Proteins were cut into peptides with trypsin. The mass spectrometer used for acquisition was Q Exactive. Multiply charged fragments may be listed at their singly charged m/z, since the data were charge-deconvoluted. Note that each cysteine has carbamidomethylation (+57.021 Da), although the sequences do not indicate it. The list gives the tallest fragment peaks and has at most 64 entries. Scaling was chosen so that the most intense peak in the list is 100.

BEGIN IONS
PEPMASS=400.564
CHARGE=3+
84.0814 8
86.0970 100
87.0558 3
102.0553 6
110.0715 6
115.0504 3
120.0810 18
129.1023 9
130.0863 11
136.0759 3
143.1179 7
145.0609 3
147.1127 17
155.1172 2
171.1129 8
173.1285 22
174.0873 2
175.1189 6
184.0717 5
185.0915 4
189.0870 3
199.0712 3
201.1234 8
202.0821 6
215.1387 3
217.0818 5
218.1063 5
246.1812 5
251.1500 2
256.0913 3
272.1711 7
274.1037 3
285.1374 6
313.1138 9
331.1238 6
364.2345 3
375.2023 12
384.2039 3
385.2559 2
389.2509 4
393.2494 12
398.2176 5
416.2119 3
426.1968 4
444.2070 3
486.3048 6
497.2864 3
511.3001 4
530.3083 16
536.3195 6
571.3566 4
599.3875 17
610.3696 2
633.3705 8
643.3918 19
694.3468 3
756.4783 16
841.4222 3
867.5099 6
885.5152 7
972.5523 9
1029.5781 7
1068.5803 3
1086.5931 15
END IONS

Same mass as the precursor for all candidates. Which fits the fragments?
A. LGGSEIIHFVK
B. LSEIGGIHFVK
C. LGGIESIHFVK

A
Series b and y, matched ions: 12 for A, 7 for B and 9 for C.

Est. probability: 99%
Labelled peaks: y1 at 147.1127, y2 at 246.1812, y3 at 393.2494, y4 at 530.3083, y5 at 643.3918, y6 at 756.4783, y7 at 885.5152, y8 at 972.5523, y9 at 1029.5781, y10 at 1086.5931, b2 at 171.1129, b5 at 444.2070, y1-H2O at 129.1023, y1-NH3 at 130.0863, y7-H2O at 867.5099, y10-H2O at 1068.5803, b5-H2O at 426.1968, a2 at 143.1179, a5 at 416.2119, int. GG-CO at 87.0558, int. GG at 115.0504, int. GS at 145.0609, int. GGS-H2O at 184.0717, int. SE-CO at 189.0870, int. SE-H2O at 199.0712, int. GGS at 202.0821, int. SE at 217.0818, int. IH at 251.1500, int. GSE-H2O at 256.0913, int. GSE at 274.1037, int. GGSE at 331.1238, int. IIH at 364.2345, int. HFV at 384.2039, int. IHF at 398.2176, int. IHFV at 497.2864, int. IIHF at 511.3001, immonium K-NH3 at 84.0814, immonium L/I at 86.0970, immonium E at 102.0553, immonium H at 110.0715, immonium F at 120.0810